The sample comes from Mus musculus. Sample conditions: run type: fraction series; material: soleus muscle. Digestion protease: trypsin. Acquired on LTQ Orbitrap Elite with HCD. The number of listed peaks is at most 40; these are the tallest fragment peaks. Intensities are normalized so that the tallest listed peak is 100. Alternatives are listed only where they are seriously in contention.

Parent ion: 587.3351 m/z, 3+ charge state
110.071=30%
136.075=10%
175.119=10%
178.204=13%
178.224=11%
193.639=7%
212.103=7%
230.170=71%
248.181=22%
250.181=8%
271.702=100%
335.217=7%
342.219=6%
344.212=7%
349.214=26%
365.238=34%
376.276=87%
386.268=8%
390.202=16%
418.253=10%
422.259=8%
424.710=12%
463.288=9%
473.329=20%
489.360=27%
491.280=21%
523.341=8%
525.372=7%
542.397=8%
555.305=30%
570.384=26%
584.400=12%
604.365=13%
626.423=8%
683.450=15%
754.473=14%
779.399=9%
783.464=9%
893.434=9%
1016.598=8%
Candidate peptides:
1. [TMT6plex]-RLC[Trioxidation]ENIAGHLK[TMT6plex]	0.85
Theoretical neutral mass: 1758.9816 Da
Explained intensity: 41%
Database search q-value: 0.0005
Ions assigned: y1+ = 376.28, y2+ = 489.36, y3+ = 626.42, y4+ = 683.45, y4++ = 342.22, y5+ = 754.47, b1+ = 386.27, b1++ = 193.64, b2++ = 250.18, b4+ = 779.40, b4++ = 390.20, b5+ = 893.43, imm(H) = 110.07, whole tag = 230.17